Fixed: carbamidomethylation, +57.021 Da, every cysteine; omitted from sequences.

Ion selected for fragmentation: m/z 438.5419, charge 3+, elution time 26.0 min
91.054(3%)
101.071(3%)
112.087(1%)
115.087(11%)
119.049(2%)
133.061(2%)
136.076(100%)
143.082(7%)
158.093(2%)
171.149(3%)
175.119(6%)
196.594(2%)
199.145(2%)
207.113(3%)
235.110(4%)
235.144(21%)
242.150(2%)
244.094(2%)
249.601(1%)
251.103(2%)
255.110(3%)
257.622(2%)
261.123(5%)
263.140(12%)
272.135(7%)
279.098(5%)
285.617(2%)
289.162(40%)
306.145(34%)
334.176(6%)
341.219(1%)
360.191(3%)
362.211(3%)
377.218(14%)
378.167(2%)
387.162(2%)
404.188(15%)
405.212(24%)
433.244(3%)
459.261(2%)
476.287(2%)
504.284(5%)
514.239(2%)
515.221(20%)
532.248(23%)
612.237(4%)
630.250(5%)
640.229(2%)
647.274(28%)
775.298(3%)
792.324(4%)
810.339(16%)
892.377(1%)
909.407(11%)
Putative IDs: {"AAYVVYDQDNR": 0.99}
Monoisotopic mass: 1312.6048 Da
Bonds covered: 9 of 10
Source protein: Peptidase A1 domain-containing protein (SMACR_03889, A0A8S8ZQ20)
Position in protein: 386-396
Peaks accounted for: y1 at 175.119; y2 at 289.162; y3 at 404.188; y4 at 532.248; y5 at 647.274; y6 at 810.339; y7 at 909.407; b2 at 143.082; b3 at 306.145; b4 at 405.212; b5 at 504.284; y1-NH3 at 158.093; y2-NH3 at 272.135; y3-NH3 at 387.162; y4-H2O at 514.239; y4-NH3 at 515.221; y4-H2O 2+ at 257.622; y5-NH3 at 630.250; y6-H2O at 792.324; y7-NH3 at 892.377; a2 at 115.087; a4 at 377.218; a5 at 476.287; VV-CO internal at 171.149; VV internal at 199.145; AY-CO internal at 207.113; AY internal at 235.110; YV-CO internal at 235.144; DQ internal at 244.094; YD-CO internal at 251.103; YV internal at 263.140; YD internal at 279.098; AYV internal at 334.176; VYD internal at 378.167; AYVV internal at 433.244; immonium Q at 101.071; immonium R-NH3 at 112.087; immonium Y at 136.076

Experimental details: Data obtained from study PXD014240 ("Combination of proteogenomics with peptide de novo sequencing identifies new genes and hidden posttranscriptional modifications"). Sample from Sordaria macrospora. Sample conditions: strain: R19027 (wild type); genotype: wild type; genome: PRJNA391581; material: mycelium; time: 7 days; medium: BMM liquid medium; method: trypsin digestion, pH 8. enzyme=trypsin.